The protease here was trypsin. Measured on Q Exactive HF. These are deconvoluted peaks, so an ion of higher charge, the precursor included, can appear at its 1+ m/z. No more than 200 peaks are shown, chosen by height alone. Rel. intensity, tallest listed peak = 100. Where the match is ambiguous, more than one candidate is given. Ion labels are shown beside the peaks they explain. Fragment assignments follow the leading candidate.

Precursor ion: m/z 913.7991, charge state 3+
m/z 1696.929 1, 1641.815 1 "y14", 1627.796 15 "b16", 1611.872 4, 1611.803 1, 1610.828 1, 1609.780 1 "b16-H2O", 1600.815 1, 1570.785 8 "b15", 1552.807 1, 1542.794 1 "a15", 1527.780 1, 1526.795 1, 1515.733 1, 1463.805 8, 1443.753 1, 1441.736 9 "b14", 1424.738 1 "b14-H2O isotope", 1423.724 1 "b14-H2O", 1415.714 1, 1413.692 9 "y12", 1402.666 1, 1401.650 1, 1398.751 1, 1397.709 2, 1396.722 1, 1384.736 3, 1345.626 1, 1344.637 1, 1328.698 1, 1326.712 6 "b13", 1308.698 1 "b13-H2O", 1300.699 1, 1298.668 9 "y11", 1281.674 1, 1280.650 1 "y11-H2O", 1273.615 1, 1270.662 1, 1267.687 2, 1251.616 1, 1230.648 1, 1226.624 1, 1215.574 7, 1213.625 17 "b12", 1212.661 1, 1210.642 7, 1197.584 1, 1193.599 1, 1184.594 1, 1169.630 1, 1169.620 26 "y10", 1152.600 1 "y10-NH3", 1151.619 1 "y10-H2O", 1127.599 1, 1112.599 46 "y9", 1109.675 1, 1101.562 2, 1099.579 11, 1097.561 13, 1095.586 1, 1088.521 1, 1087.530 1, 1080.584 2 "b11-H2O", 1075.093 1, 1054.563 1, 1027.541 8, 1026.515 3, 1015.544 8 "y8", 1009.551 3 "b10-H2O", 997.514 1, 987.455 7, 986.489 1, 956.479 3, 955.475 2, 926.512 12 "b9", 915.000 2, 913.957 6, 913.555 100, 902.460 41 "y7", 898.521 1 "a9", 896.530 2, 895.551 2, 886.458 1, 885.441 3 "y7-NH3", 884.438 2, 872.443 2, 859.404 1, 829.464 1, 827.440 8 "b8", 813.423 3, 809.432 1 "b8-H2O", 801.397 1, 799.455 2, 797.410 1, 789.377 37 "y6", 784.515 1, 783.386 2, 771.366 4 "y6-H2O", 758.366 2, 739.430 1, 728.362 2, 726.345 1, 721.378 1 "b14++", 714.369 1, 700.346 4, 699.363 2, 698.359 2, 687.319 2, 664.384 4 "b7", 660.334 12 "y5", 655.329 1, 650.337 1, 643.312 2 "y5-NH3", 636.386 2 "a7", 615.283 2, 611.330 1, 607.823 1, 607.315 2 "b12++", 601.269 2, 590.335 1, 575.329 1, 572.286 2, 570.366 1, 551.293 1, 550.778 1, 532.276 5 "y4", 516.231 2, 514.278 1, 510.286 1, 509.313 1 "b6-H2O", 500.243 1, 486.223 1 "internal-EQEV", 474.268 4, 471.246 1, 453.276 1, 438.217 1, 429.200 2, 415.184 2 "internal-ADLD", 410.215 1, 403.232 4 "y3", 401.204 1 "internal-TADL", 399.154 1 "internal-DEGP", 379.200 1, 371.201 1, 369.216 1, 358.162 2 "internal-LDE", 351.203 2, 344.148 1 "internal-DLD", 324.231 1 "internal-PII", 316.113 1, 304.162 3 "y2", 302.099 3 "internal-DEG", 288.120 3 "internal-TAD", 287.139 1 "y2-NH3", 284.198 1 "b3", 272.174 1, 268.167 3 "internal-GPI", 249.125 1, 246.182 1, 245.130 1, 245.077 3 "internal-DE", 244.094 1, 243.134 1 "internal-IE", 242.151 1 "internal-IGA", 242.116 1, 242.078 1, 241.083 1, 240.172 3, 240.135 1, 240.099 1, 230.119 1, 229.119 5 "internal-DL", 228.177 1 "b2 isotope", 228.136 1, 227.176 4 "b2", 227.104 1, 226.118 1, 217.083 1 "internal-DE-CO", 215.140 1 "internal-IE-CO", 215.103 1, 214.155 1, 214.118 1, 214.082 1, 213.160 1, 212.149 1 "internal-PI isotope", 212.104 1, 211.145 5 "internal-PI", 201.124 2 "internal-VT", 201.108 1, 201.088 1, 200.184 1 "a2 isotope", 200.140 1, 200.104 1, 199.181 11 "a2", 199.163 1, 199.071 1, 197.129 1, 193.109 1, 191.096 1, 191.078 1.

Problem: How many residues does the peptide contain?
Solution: Residue count: 25.

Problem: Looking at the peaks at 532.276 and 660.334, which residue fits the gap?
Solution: The distance between the peaks is 128.058, which fits the residue mass of glutamine (Q), 128.059.

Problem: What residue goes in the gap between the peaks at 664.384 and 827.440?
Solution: The difference is 163.056, which corresponds to tyrosine (Y), residue mass 163.063.

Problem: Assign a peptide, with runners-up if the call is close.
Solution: LIGATAHYVTADLDEGPIIEQEVER (confidence 99%)

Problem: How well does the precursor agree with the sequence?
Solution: Calculated m/z 913.7994 implies an error of -0.3 ppm.

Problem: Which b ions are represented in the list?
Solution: b2, b3, b7, b8, b9, b12, b13, b14, b15 and b16.

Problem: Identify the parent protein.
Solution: Formyltetrahydrofolate deformylase (purU, A0ABY3Z0N5), residues 221 to 245.

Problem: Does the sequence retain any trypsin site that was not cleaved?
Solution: None present.